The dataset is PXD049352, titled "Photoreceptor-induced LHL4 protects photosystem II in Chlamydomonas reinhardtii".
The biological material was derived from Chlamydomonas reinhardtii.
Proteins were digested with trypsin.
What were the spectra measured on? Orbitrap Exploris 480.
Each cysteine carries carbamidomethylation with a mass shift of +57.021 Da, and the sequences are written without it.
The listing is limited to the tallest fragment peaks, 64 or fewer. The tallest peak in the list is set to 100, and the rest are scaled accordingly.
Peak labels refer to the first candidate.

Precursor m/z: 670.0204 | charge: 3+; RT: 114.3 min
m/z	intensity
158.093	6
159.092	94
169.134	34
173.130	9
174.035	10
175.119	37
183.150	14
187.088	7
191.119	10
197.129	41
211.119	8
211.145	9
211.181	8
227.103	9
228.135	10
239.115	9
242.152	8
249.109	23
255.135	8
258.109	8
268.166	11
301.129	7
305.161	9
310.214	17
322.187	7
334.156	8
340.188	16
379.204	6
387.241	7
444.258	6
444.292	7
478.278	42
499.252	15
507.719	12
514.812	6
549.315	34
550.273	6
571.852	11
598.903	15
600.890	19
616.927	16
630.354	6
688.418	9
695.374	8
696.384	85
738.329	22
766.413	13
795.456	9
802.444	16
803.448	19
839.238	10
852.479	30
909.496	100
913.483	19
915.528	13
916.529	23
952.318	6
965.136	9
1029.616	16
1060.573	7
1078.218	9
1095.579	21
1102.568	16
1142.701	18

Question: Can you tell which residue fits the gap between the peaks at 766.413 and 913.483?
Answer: The gap amounts to 147.070; the matching residue is phenylalanine (F) at residue mass 147.068.

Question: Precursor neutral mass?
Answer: By the relation M = (m/z − 1.00728) × 3, M is 2007.039 Da.

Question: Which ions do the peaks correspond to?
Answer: y1 (175.119), y2 (322.187), y4 (478.278), y5 (549.315), y6 (696.384), y7 (795.456), y8 (852.479), y9 (909.496), y10 (1095.579), b3 (242.152), b5 (499.252), b7 (695.374), b8 (766.413), b9 (913.483), y1-NH3 (158.093), y2-NH3 (305.161), int PV-CO (169.134), int PV (197.129), int EP (227.103), int VQ (228.135), int QE (258.109), int PVA (268.166), int WGG (301.129), int FW (334.156), imm(W) (159.092)

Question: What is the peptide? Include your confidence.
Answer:
1) AAVQEPVAFWGGVFAGVFR	0.99

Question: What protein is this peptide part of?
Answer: Uncharacterized protein (CHLRE_03g203800v5, A8IXF2), residues 69 to 87.

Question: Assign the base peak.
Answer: Assignment for m/z 909.496: y9, i.e. the last 9 residues (GGVFAGVFR), charge 1+.

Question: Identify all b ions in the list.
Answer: b3, b5, b7, b8 and b9.

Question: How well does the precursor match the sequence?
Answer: Theoretical m/z = 670.0195, thus error = +1.3 ppm.